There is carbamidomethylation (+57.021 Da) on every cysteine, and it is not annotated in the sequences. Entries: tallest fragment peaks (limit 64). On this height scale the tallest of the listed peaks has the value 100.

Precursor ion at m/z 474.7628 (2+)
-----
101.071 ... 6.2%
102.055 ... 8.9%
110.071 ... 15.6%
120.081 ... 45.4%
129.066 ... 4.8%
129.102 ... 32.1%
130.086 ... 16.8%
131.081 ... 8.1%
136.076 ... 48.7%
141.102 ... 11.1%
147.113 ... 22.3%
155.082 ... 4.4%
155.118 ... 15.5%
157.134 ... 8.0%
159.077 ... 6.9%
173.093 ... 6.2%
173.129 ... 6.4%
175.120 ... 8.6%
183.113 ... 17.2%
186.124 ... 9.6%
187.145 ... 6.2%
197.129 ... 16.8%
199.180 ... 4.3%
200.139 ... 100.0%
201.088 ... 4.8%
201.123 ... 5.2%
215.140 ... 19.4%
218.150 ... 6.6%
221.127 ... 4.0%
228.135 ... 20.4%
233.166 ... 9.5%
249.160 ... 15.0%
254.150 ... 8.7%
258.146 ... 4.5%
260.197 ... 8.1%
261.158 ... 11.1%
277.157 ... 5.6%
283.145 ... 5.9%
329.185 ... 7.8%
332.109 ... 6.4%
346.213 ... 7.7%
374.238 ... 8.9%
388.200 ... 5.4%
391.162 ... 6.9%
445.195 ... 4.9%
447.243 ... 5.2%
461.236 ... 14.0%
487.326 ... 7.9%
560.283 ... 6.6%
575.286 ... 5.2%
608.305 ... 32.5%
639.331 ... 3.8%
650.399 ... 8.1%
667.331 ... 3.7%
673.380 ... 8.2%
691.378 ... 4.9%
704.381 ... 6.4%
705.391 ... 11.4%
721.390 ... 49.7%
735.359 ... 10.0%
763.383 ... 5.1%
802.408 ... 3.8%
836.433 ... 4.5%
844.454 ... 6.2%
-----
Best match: NIIFDQAK
Certainty: 99%
Modified residues: none
Chemical formula: C43H69N11O13
Precursor mass error: +3.6 ppm
Matched intensity: 49%
Bond coverage: 5 of 7
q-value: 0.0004
Precursor neutral mass: 947.511 Da
Assignments: 200.139 a2, 721.390 y6, 120.081 immonium F, 608.305 y5, 129.102 y1-H2O, 147.113 y1, 228.135 b2, 130.086 y1-NH3, 461.236 y4, 261.158 internal IF, 233.166 internal IF-CO, 329.185 y3-NH3, 391.162 internal FDQ, 218.150 y2, 101.071 immonium Q, 201.123 y2-NH3, 802.408 b7

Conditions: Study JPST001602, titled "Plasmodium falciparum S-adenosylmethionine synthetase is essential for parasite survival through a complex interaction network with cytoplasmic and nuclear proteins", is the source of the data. Sample details: organism: Plasmodium falciparum; strain: NF54; extract: streptavidin pull-down of biotinylated proteins; method: nanoLC-MS/MS Orbitrap Exploris 480 DDA positive mode. The digesting enzyme was trypsin. Dissociation method: HCD.